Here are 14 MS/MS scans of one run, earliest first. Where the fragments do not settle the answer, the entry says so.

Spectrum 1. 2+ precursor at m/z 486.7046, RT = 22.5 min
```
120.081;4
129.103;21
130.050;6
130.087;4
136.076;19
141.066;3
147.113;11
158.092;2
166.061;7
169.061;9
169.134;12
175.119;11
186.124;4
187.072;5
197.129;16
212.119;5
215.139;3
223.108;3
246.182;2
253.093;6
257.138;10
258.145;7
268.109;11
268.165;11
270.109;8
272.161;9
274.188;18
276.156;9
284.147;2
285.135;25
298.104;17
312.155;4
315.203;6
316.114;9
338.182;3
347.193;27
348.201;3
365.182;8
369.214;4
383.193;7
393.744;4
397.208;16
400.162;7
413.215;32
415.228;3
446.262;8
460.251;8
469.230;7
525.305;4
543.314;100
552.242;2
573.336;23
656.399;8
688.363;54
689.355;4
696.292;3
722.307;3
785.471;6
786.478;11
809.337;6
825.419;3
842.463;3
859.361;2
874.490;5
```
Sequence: YSDDN[Deamidated]MVK
Chance of being right: 0.65
Assignments: {"129.103": "y1-H2O", "130.087": "y1-NH3", "136.076": "imm. Y", "147.113": "y1", "223.108": "a2", "246.182": "y2", "722.307": "y6", "809.337": "y7"}

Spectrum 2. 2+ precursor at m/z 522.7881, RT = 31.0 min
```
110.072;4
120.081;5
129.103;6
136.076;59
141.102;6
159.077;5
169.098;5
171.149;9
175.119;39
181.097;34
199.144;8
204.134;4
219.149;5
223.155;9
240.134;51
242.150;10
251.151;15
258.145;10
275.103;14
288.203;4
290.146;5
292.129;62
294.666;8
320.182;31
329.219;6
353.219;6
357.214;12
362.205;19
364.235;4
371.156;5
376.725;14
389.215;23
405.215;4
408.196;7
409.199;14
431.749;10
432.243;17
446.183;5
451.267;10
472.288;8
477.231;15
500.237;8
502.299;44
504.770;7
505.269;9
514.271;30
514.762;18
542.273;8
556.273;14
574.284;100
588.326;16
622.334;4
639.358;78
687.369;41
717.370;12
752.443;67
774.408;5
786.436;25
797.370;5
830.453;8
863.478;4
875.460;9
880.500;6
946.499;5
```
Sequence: YQIHIVDR picked at isotope +1
Chance of being right: 0.99
Intensity explained: 48%
Assignments: {"110.072": "imm. H", "136.076": "imm. Y", "175.119": "y1", "223.155": "internal-IH-CO", "242.150": "internal-QI", "251.151": "internal-IH", "275.103": "b2-NH3", "290.146": "y2", "292.129": "b2", "320.182": "y5²⁺", "364.235": "internal-IHI", "376.725": "y6²⁺", "389.215": "y3", "405.215": "b3", "431.749": "y7-H2O²⁺", "432.243": "y7-NH3²⁺", "502.299": "y4", "542.273": "b4", "622.334": "y5-NH3", "639.358": "y5", "752.443": "y6", "863.478": "y7-NH3", "880.500": "y7"}

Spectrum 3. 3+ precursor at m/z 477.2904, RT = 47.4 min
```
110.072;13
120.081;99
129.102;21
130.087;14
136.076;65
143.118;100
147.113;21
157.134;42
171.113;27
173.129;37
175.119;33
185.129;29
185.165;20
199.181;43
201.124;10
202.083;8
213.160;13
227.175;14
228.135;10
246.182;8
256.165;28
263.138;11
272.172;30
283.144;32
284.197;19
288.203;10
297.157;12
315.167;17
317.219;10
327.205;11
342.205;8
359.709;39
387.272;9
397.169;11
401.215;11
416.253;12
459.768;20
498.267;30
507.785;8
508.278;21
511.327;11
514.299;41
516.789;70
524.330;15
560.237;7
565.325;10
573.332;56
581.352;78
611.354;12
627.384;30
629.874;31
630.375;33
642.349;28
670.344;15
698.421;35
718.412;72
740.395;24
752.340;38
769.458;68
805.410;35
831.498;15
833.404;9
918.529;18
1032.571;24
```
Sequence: GLLINSLHGHVLR picked at isotope +1
Chance of being right: 0.90
Intensity explained: 52%
Assignments: {"110.072": "imm. H", "143.118": "a2", "171.113": "b2", "173.129": "internal-SL-CO", "175.119": "y1", "185.165": "internal-VL-CO", "199.181": "internal-LL-CO", "201.124": "internal-SL", "202.083": "internal-NS", "213.160": "internal-VL", "227.175": "internal-LL", "228.135": "internal-IN", "284.197": "b3", "288.203": "y2", "297.157": "internal-INS-H2O", "315.167": "internal-INS", "359.709": "y6²⁺", "387.272": "y3", "416.253": "y7²⁺", "459.768": "y8²⁺", "507.785": "y9-H2O²⁺", "508.278": "y9-NH3²⁺", "511.327": "b5", "516.789": "y9²⁺", "524.330": "y4", "573.332": "y10²⁺", "581.352": "y5", "629.874": "y11²⁺", "630.375": "y11²⁺ iso1", "718.412": "y6", "831.498": "y7", "918.529": "y8", "1032.571": "y9"}

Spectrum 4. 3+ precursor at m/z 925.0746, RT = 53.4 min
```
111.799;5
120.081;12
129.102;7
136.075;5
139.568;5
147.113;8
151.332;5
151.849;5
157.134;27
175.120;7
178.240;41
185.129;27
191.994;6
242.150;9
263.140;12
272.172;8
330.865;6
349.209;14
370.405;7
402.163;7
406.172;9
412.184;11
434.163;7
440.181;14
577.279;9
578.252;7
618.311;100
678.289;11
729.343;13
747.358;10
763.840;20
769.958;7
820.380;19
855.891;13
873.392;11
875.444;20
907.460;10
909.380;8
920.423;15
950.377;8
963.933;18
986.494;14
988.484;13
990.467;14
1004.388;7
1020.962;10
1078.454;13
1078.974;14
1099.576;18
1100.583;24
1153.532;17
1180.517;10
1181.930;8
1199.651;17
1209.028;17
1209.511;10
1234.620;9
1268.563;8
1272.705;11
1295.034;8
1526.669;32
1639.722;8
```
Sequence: IAGN[Deamidated]GGFDNSEALGNSDYDKEPGDTTK
Chance of being right: 0.90
Intensity explained: 59%
Assignments: {"120.081": "imm. F", "129.102": "y1-H2O", "136.075": "imm. Y", "147.113": "y1", "157.134": "a2", "185.129": "b2", "242.150": "b3", "349.209": "y3", "402.163": "internal-NSEA", "577.279": "y10²⁺", "618.311": "y6", "678.289": "y12²⁺", "729.343": "y7-H2O", "747.358": "y7", "763.840": "y14²⁺", "820.380": "y15²⁺", "855.891": "y16²⁺", "875.444": "y8", "920.423": "y17²⁺", "963.933": "y18²⁺", "990.467": "y9", "1020.962": "y19²⁺", "1078.454": "b21²⁺", "1153.532": "y10", "1180.517": "y22²⁺", "1209.028": "y23²⁺", "1268.563": "y11", "1295.034": "y25²⁺", "1526.669": "y14", "1639.722": "y15"}

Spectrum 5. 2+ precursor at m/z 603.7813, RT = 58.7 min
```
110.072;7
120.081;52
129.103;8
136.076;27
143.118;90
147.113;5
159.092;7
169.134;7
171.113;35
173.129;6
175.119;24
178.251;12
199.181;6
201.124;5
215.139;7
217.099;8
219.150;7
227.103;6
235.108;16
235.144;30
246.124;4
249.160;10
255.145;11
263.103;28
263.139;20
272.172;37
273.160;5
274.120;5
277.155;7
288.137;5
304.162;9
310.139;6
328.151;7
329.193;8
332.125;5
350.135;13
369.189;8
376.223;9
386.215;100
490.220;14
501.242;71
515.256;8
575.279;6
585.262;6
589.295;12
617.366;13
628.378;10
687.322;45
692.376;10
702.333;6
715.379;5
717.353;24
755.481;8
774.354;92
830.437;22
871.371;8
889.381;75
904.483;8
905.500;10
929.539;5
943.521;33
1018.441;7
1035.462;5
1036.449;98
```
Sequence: AVFDSWN[Deamidated]NPR
Chance of being right: 0.95
Intensity explained: 66%
Assignments: {"120.081": "imm. F", "143.118": "a2", "159.092": "imm. W", "171.113": "b2", "175.119": "y1", "235.108": "internal-FD-CO", "246.124": "internal-SW-CO", "255.145": "y2-NH3", "263.103": "internal-FD", "272.172": "y2", "274.120": "internal-SW", "332.125": "internal-FDS-H2O", "350.135": "internal-FDS", "369.189": "y3-NH3", "386.215": "y3", "501.242": "y4", "687.322": "y5", "774.354": "y6", "871.371": "y7-H2O", "889.381": "y7", "1018.441": "y8-H2O", "1036.449": "y8"}

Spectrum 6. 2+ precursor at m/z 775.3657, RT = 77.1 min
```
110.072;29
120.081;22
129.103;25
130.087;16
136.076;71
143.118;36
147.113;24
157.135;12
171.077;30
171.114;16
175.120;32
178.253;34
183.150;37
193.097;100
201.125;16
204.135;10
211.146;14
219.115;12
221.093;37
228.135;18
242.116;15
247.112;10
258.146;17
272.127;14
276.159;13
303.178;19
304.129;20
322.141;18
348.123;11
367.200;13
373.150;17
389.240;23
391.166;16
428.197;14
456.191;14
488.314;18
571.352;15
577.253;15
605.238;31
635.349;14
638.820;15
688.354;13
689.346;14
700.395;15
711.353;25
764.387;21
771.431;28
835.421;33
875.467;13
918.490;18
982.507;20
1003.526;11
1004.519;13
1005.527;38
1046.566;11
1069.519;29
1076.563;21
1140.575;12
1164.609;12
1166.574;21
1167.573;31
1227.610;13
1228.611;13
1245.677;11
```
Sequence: GYTSASFAEM[Oxidation]VLEK picked at isotope +1
Chance of being right: 0.99
Intensity explained: 51%
Assignments: {"120.081": "imm. F", "129.103": "y1-H2O", "130.087": "y1-NH3", "136.076": "imm. Y", "147.113": "y1", "193.097": "a2", "221.093": "b2", "258.146": "y2-H2O", "276.159": "y2", "304.129": "b3-H2O", "322.141": "b3", "348.123": "internal-AEM[Oxidation]", "389.240": "y3", "391.166": "b4-H2O", "488.314": "y4", "571.352": "y5-CH4SO", "635.349": "y5", "700.395": "y6-CH4SO", "764.387": "y6", "771.431": "y7-CH4SO", "835.421": "y7", "982.507": "y8", "1005.527": "y9-CH4SO", "1069.519": "y9", "1076.563": "y10-CH4SO", "1140.575": "y10", "1227.610": "y11", "1228.611": "y11 iso1"}

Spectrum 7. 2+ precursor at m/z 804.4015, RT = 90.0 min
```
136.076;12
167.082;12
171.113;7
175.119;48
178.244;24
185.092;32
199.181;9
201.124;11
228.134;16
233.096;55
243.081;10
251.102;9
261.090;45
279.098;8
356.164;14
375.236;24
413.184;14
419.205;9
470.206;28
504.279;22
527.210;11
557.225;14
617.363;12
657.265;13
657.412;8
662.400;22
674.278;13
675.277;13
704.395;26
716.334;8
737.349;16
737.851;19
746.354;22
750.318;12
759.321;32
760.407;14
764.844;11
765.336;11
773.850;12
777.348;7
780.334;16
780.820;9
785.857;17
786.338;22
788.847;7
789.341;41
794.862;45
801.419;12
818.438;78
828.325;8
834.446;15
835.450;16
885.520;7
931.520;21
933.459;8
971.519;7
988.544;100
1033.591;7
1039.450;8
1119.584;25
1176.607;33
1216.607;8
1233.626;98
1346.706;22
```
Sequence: EMLGGMGINSIESLR picked at isotope +1
Chance of being right: 0.99
Intensity explained: 54%
Assignments: {"171.113": "internal-LG", "175.119": "y1", "201.124": "internal-SI", "228.134": "internal-IN", "233.096": "a2", "243.081": "b2-H2O", "261.090": "b2", "356.164": "b3-H2O", "375.236": "y3", "413.184": "b4-H2O", "470.206": "b5-H2O", "504.279": "y4", "617.363": "y5", "704.395": "y6", "818.438": "y7", "931.520": "y8", "971.519": "y9-NH3", "988.544": "y9", "1119.584": "y10", "1176.607": "y11", "1216.607": "y12-NH3", "1233.626": "y12", "1346.706": "y13"}

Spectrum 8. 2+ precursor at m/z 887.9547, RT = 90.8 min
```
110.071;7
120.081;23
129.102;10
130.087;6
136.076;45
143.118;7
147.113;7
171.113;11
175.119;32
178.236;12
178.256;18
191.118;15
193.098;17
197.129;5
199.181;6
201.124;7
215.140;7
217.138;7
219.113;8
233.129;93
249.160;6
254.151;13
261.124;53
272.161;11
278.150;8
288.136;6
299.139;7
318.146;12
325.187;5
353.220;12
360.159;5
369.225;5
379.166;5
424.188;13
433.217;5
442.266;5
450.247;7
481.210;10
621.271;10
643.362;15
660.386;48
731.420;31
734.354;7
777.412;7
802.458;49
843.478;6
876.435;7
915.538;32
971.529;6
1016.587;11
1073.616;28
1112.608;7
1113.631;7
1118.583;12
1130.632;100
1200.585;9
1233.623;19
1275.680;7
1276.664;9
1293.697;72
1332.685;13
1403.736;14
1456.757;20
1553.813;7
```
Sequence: GYPYYGGTLAAPIFQR picked at isotope +1
Chance of being right: 0.99
Intensity explained: 73%
Assignments: {"120.081": "imm. F", "136.076": "imm. Y", "175.119": "y1", "193.098": "a2", "197.129": "internal-TL-H2O", "215.140": "internal-TL", "233.129": "internal-YP-CO", "254.151": "internal-GTL-H2O", "261.124": "internal-YP", "272.161": "internal-GTL", "318.146": "b3", "353.220": "internal-LAAP", "424.188": "internal-YPY", "433.217": "y3-NH3", "450.247": "y3", "481.210": "b4", "643.362": "y5-NH3", "660.386": "y5", "731.420": "y6", "777.412": "y14²⁺", "802.458": "y7", "915.538": "y8", "1016.587": "y9", "1073.616": "y10", "1130.632": "y11", "1275.680": "y12-H2O", "1276.664": "y12-NH3", "1293.697": "y12", "1456.757": "y13", "1553.813": "y14"}

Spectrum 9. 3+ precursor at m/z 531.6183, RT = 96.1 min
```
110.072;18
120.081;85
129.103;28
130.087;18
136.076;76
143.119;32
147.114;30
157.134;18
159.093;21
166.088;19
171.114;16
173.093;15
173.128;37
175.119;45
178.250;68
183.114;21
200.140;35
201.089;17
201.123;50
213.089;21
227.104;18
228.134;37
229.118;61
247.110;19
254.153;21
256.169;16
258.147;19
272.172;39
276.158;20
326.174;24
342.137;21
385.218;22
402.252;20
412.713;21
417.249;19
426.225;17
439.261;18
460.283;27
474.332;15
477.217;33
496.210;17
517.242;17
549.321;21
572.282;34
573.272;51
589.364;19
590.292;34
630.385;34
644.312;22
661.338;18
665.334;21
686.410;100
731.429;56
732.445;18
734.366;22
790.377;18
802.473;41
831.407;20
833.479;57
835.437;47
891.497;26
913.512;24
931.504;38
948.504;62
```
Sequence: QYANLAEATVAALEK picked at isotope +1
Chance of being right: 0.99
Intensity explained: 33%
Assignments: {"129.103": "y1-H2O", "130.087": "y1-NH3", "136.076": "imm. Y", "147.114": "y1", "256.169": "internal-AAL", "258.147": "y2-H2O", "276.158": "y2", "460.283": "y4", "477.217": "b4", "549.321": "y11-H2O²⁺", "572.282": "b5-H2O", "573.272": "b5-NH3", "590.292": "b5", "630.385": "y6", "644.312": "b6-NH3", "661.338": "b6", "731.429": "y7", "790.377": "b7", "802.473": "y8", "913.512": "y9-H2O", "931.504": "y9"}

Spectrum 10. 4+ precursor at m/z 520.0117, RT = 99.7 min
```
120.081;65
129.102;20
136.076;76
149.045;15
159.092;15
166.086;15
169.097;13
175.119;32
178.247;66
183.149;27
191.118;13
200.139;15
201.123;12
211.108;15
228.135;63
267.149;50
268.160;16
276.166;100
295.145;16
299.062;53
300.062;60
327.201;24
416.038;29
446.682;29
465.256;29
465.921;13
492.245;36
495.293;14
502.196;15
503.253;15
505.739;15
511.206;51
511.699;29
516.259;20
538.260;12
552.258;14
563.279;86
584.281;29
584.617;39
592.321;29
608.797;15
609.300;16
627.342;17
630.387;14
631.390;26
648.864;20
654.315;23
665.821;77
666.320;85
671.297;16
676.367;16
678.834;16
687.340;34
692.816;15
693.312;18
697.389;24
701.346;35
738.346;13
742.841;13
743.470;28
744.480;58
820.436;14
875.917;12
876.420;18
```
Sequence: VQVPAVVDADALNALATDTR and a calcium ion in place of two protons (+37.947 Da), position not fixed by the fragments
Chance of being right: 0.40
Assignments: {"175.119": "y1", "200.139": "a2", "211.108": "b2-NH3", "228.135": "b2", "276.166": "y2", "327.201": "b3", "492.245": "y4", "495.293": "b5", "563.279": "y5", "676.367": "y6", "692.816": "y13²⁺", "693.312": "y13²⁺ iso1", "875.917": "y17²⁺", "876.420": "y17²⁺ iso1"}

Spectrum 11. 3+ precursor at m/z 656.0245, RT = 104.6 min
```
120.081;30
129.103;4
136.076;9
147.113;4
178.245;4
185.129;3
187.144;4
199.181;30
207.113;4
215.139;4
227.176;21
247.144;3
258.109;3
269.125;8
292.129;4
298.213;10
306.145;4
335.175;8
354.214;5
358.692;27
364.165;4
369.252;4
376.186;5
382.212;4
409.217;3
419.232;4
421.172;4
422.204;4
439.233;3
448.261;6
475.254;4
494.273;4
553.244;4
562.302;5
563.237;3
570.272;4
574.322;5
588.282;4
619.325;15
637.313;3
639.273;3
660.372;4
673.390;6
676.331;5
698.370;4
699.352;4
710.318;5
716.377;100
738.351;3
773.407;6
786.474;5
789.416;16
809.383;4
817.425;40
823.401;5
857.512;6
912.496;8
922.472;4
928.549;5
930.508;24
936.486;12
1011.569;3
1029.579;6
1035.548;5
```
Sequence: LLAAYGAEFVLTPGNLGMK picked at isotope +1
Chance of being right: 0.99
Intensity explained: 81%
Assignments: {"120.081": "imm. F", "129.103": "y1-H2O", "136.076": "imm. Y", "147.113": "y1", "185.129": "internal-LA", "187.144": "internal-LT-CO", "199.181": "a2", "215.139": "internal-LT", "227.176": "b2", "247.144": "internal-FV", "258.109": "internal-GAE", "269.125": "internal-PGN", "292.129": "internal-AYG", "298.213": "b3", "306.145": "internal-AAY", "335.175": "y3", "358.692": "y7²⁺", "369.252": "b4", "376.186": "internal-EFV", "382.212": "internal-PGNL", "409.217": "y8²⁺", "419.232": "internal-LAAY", "421.172": "internal-YGAE", "439.233": "internal-PGNLG", "448.261": "y4", "562.302": "y5", "570.272": "internal-PGNLGM", "619.325": "y6", "660.372": "b7", "699.352": "y7-NH3", "716.377": "y7", "789.416": "b8", "817.425": "y8", "912.496": "y9-H2O", "930.508": "y9", "936.486": "b9", "1011.569": "y10-H2O", "1029.579": "y10", "1035.548": "b10"}

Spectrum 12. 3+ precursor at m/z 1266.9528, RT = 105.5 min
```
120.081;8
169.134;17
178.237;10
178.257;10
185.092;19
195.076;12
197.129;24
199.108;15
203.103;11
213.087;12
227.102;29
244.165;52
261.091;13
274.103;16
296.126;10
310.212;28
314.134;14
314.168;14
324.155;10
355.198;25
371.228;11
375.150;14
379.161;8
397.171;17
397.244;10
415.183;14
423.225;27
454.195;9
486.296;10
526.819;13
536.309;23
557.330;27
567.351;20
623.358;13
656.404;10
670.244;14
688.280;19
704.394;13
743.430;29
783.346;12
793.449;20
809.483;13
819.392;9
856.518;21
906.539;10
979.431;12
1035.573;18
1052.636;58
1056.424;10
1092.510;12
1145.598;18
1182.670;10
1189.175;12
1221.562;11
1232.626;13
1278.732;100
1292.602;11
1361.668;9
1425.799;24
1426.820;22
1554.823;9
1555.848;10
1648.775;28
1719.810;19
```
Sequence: ETTTGDTLC[Carbamidomethyl]DEQHPIVLEAMEFPEPVISVAIEPK picked at isotope +3
Chance of being right: 0.85
Intensity explained: 63%
Assignments: {"120.081": "imm. F", "169.134": "internal-PV-CO", "197.129": "internal-PV", "199.108": "internal-PE-CO", "203.103": "a2", "213.087": "b2-H2O", "227.102": "internal-PE", "244.165": "y2", "261.091": "internal-ME", "274.103": "internal-TGD", "310.212": "internal-PIV", "314.134": "b3-H2O", "324.155": "internal-PEP", "355.198": "y3-H2O", "371.228": "internal-ISVA", "375.150": "internal-TTGD", "397.244": "internal-PVIS", "415.183": "b4-H2O", "423.225": "internal-PEPV", "486.296": "y4", "526.819": "y10²⁺", "536.309": "internal-PEPVI", "557.330": "y5", "567.351": "internal-PVISVA", "656.404": "y6", "688.280": "b7-H2O", "704.394": "y13-H2O²⁺", "743.430": "y7", "856.518": "y8", "1052.636": "y10", "1278.732": "y12", "1425.799": "y13"}

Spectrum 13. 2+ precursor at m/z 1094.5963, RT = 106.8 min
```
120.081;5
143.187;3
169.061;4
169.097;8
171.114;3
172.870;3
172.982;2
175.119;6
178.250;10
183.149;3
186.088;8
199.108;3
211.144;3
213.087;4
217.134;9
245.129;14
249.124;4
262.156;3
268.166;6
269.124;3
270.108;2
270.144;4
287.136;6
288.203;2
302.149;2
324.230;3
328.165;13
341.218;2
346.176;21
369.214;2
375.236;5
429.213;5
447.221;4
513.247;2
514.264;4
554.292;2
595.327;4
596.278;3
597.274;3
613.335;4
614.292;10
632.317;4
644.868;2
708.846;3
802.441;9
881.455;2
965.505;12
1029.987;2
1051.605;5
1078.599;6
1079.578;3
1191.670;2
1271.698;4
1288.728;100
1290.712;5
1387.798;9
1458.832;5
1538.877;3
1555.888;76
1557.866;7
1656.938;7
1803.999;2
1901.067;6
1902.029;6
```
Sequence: GQTPFTPAVPLLYGLQESLR picked at isotope +1
Chance of being right: 0.99
Intensity explained: 82%
Assignments: {"120.081": "imm. F", "169.061": "b2-NH3", "169.097": "internal-PA", "171.114": "internal-AV", "175.119": "y1", "183.149": "internal-PL-CO", "186.088": "b2", "199.108": "internal-TP", "211.144": "internal-PL", "217.134": "internal-PF-CO", "245.129": "internal-PF", "249.124": "internal-FT", "268.166": "internal-PAV", "269.124": "b3-H2O", "270.108": "b3-NH3", "270.144": "internal-TPA", "287.136": "b3", "288.203": "y2", "324.230": "internal-PLL", "328.165": "internal-TPF-H2O", "346.176": "internal-TPF", "369.214": "internal-TPAV", "375.236": "y3", "513.247": "b5-H2O", "514.264": "internal-PFTPA", "613.335": "internal-PFTPAV", "614.292": "b6-H2O", "644.868": "y11²⁺", "802.441": "y7", "881.455": "b9-H2O", "965.505": "y8", "1078.599": "y9", "1191.670": "y10", "1271.698": "y11-NH3", "1288.728": "y11", "1387.798": "y12", "1458.832": "y13", "1555.888": "y14", "1656.938": "y15", "1803.999": "y16", "1901.067": "y17"}

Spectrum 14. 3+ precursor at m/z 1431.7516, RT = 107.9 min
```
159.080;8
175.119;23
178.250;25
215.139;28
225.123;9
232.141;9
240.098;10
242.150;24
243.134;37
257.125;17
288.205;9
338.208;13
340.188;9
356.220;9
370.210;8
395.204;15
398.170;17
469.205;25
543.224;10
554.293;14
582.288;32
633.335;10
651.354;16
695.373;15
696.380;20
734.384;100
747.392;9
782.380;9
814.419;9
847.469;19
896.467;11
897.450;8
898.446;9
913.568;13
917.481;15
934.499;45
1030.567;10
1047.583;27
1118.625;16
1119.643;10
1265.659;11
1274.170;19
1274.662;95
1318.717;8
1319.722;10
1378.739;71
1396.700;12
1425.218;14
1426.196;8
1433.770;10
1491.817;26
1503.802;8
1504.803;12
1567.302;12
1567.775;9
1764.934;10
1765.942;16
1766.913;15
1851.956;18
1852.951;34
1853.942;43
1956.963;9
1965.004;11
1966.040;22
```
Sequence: ELLQQGYTLLGLNPEIGHVIM[Oxidation]GYEDLPYALSLPLEYGR picked at isotope +2
Chance of being right: 0.65
Runners-up: ELLQQGYTLLGLN[Deamidated]PEIGHVIM[Oxidation]GYEDLPYALSLPLEYGR picked at isotope +1 (prob. 0.25)
Either deamidation, or the instrument picked a heavier isotope.
Assignments (first sequence): {"175.119": "y1", "215.139": "a2", "225.123": "b2-H2O", "232.141": "y2", "242.150": "internal-LQ", "243.134": "b2", "257.125": "internal-QQ", "338.208": "b3-H2O", "340.188": "internal-PEI", "356.220": "b3", "370.210": "internal-LQQ", "395.204": "y3", "633.335": "internal-PEIGHV", "651.354": "b6-H2O", "734.384": "y6", "847.469": "y7", "917.481": "y8-NH3", "934.499": "y8", "1030.567": "y9-NH3", "1047.583": "y9", "1118.625": "y10", "1378.739": "y12", "1491.817": "y13", "1765.942": "b16-NH3"}

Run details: The sample derives from Moorella thermoacetica ATCC 39073. Conditions of this sample: strain: ATCC 39073. Proteins were digested with trypsin. Spectra were acquired by HCD fragmentation; the instrument was Orbitrap Fusion Lumos.